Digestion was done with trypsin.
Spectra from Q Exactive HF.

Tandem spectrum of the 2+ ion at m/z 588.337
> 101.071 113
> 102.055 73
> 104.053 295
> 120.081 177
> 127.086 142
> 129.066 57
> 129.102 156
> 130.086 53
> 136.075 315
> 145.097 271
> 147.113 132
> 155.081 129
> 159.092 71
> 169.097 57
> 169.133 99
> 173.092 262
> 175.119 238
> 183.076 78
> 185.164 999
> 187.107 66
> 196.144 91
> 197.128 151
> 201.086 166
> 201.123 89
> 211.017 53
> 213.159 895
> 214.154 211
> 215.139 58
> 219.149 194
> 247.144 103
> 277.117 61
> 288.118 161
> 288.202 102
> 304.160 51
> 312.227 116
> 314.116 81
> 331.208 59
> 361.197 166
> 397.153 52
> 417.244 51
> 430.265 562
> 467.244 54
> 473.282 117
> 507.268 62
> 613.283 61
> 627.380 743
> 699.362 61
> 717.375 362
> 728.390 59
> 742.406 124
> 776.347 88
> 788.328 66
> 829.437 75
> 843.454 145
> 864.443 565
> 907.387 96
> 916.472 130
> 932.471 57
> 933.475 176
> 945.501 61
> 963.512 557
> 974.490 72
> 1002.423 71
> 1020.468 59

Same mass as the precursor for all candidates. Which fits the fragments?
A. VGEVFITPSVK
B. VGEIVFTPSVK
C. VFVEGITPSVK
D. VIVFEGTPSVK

D fits best. Matching the b and y ions to the spectrum gives 3 for A, 3 for B, 4 for C and 8 for D.

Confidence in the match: confident, 99%
Annotated peaks: 185.164 a2+, 213.159 b2+, 864.443 y8+, 430.265 y4+, 963.512 y9+, 717.375 y7+, 219.149 int. VF-CO, 120.081 imm F, 288.118 int. EGT, 129.102 y1-H2O+, 843.454 b8+, 147.113 y1+, 312.227 b3+, 247.144 int. VF, 102.055 imm E, 187.107 int. SV, 277.117 int. FE, 945.501 y9-H2O+, 699.362 y7-H2O+, 728.390 b7-H2O+, 169.097 int. SV-H2O, 130.086 y1-NH3+